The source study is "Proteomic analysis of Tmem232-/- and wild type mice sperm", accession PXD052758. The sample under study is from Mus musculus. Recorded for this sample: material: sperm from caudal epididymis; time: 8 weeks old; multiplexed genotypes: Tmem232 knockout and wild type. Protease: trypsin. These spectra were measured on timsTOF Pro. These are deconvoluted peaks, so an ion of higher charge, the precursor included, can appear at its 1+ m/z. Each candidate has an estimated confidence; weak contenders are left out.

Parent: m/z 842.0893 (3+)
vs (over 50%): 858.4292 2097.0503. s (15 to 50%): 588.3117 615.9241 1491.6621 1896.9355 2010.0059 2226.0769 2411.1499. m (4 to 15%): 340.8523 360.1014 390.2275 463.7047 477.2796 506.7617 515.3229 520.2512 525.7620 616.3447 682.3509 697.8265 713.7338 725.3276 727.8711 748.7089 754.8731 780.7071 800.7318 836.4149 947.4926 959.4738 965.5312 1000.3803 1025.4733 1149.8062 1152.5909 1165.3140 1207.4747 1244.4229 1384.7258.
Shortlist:
1. IGQESLEFILVQADTPSSPSIDR and a sodium ion in place of a proton (+21.982 Da), position not fixed by the fragments | tentative
Neutral mass: 2523.246 Da
What each peak is: y19 = 2097.0503 | y8 = 858.4292 | y17 = 1896.9355 | y18 = 2010.0059 | y20 = 2226.0769 | y22 = 2411.1499 | b10 = 1152.5909 | y9 = 959.4738 | precursor-NH3 3+ = 836.4149